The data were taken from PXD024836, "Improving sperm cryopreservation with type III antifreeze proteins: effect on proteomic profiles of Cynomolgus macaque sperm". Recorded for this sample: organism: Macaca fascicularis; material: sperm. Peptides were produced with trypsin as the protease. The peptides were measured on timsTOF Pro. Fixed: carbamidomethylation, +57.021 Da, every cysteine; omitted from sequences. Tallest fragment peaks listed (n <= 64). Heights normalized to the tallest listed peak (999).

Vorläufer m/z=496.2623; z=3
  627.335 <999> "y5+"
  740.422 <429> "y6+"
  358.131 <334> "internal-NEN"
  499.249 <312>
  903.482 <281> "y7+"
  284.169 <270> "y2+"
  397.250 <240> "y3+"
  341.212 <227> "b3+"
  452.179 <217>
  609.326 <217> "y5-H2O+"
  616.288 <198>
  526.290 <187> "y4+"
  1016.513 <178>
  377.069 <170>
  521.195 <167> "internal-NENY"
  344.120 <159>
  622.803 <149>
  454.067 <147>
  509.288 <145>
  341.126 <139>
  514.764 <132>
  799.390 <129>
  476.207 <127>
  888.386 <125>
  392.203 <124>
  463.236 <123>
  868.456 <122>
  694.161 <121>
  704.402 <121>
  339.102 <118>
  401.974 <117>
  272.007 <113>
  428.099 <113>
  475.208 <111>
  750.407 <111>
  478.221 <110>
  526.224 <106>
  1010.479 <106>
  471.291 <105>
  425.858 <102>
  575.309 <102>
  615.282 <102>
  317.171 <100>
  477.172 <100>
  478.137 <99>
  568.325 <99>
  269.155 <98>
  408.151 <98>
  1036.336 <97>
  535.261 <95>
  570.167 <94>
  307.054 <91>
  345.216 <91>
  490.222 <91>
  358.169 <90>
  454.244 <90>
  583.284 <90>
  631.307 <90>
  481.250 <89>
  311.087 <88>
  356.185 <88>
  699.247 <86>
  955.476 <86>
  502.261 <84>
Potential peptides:
  ILNENYLTELHK - 99%
Formula: C67H107N17O21
Error: -11.9 ppm
Backbone bonds with an ion: 7 of 11
Specificity: one end was not made by the enzyme
Order not fixed by the main ion series: I1-N3, E4-N5, H11-K12